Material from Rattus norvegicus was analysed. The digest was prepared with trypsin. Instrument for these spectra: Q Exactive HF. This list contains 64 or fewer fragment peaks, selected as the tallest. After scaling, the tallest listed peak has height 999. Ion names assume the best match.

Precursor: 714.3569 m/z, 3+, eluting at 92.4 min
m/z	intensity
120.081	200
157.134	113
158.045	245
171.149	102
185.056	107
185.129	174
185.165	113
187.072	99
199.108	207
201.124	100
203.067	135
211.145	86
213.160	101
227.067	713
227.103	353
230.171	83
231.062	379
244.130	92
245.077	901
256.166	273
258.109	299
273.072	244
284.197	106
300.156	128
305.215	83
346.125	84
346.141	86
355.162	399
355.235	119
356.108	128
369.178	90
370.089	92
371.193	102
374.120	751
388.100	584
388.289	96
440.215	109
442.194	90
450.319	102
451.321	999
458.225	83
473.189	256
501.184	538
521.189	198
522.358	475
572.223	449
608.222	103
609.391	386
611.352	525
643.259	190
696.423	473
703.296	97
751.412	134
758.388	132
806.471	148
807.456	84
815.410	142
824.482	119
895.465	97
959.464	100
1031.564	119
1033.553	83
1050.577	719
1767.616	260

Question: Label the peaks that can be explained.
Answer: 120.081 = F immonium, 157.134 = int(LA-CO), 185.129 = int(LA), 187.072 = int(AD), 199.108 = int(PE-CO), 201.124 = int(SL), 211.145 = int(LP), 227.067 = b2-H2O, 227.103 = int(PE), 245.077 = b2, 258.109 = int(EQ), 300.156 = int(LAD), 305.215 = intact tag, 346.125 = a3, 355.162 = int(PEQ), 356.108 = b3-H2O, 371.193 = int(LADA), 374.120 = b3, 442.194 = int(PEQS), 451.321 = y1, 521.189 = b4, 522.358 = y2, 608.222 = b5, 609.391 = y3, 696.423 = y4, 703.296 = b6-H2O, 806.471 = y5-H2O, 807.456 = y5-NH3, 824.482 = y5, 1033.553 = y7-NH3, 1050.577 = y7

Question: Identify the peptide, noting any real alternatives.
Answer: (+42.01)-SDEFSLADALPEQSSAK(+304.21)
How sure: high

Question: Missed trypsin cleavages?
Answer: The peptide contains none.

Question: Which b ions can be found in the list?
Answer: b2, b3, b4 and b5.

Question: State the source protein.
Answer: MAPK-interacting and spindle-stabilizing protein-like (Mapk1ip1l, A6KE44), residues 2 to 18.